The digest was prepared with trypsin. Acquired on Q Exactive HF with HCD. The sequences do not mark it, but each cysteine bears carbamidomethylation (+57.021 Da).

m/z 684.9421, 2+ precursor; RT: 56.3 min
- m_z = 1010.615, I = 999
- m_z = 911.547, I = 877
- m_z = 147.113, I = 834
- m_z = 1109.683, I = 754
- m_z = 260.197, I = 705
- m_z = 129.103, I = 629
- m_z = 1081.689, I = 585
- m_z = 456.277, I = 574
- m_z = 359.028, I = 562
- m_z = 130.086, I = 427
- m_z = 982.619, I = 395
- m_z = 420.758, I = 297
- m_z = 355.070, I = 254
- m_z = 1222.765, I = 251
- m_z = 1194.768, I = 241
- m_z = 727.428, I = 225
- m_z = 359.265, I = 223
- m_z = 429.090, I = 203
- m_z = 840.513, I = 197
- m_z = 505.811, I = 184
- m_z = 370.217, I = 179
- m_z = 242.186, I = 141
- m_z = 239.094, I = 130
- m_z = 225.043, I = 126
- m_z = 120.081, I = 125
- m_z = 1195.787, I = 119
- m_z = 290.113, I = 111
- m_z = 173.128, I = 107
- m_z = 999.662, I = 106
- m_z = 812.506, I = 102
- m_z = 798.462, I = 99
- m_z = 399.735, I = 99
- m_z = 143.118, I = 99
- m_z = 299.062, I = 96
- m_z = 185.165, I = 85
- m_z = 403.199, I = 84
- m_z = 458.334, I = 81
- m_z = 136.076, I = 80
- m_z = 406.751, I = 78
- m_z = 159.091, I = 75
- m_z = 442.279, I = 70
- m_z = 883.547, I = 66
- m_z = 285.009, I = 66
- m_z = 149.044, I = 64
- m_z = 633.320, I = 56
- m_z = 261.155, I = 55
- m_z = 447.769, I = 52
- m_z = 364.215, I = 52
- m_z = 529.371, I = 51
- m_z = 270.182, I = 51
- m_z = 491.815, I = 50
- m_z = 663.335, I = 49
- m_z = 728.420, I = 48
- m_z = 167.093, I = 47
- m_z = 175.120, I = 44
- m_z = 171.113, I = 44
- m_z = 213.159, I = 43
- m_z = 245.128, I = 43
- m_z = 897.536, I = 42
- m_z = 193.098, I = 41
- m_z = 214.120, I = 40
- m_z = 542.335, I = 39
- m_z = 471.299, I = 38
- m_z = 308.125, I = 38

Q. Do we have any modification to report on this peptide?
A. No, nothing to report.

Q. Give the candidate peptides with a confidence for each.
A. VNRPFLIAVVLK
Estimated confidence: 99%

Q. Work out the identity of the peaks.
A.
* 147.113 = y1
* 260.197 = y2
* 359.265 = y3
* 458.334 = y4
* 529.371 = y5
* 999.662 = y9
* 214.120 = b2
* 370.217 = b3
* 727.428 = b6
* 364.215 = b6(2+)
* 840.513 = b7
* 420.758 = b7(2+)
* 911.547 = b8
* 456.277 = b8(2+)
* 1010.615 = b9
* 505.811 = b9(2+)
* 1109.683 = b10
* 1222.765 = b11
* 129.103 = y1-18
* 130.086 = y1-17
* 242.186 = y2-18
* 491.815 = y9-17(2+)
* 883.547 = a8
* 982.619 = a9
* 1081.689 = a10
* 1194.768 = a11
* 143.118 = internal AV-28
* 171.113 = internal AV
* 185.165 = internal VL-28
* 213.159 = internal VL
* 245.128 = internal PF
* 270.182 = internal AVV
* 471.299 = internal PFLI
* 542.335 = internal PFLIA
* 120.081 = immonium F

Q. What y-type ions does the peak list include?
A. y1, y2, y3, y4, y5 and y9.

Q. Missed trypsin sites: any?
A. The peptide contains none.